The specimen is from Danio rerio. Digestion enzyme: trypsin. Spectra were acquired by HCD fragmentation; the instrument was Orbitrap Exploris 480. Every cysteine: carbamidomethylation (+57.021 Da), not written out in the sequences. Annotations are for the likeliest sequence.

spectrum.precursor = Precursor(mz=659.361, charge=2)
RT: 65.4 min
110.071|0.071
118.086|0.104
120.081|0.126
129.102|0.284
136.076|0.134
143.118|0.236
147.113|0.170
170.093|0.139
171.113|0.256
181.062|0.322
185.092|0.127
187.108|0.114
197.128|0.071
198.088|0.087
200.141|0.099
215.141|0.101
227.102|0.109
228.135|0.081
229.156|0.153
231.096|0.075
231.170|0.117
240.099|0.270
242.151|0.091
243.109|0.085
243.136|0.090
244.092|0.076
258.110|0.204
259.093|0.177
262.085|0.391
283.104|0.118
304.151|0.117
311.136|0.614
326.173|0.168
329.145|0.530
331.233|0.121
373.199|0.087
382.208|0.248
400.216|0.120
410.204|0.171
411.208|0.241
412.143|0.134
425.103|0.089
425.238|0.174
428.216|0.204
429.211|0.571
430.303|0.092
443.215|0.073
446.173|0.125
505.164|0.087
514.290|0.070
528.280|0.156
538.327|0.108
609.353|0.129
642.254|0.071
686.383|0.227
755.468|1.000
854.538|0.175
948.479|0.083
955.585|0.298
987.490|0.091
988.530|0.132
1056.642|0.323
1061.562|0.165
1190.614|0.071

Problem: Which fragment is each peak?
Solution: [(147.113, "y1 +K"), (331.233, "y3 +LA"), (430.303, "y4 +V"), (755.468, "y7 +PEV"), (854.538, "y8 +V"), (955.585, "y9 +T"), (1056.642, "y10 +T"), (262.085, "b2 +NM[Oxidation]"), (987.490, "b9"), (129.102, "y1-H2O"), (200.141, "y2-H2O"), (198.088, "b2-CH4SO"), (446.173, "b4-H2O"), (326.173, "internal VPE"), (425.238, "internal VPEV"), (538.327, "internal PEVVL")]

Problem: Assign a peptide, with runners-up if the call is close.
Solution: NM[Oxidation]TTVPEVVLAK
Probability: 0.99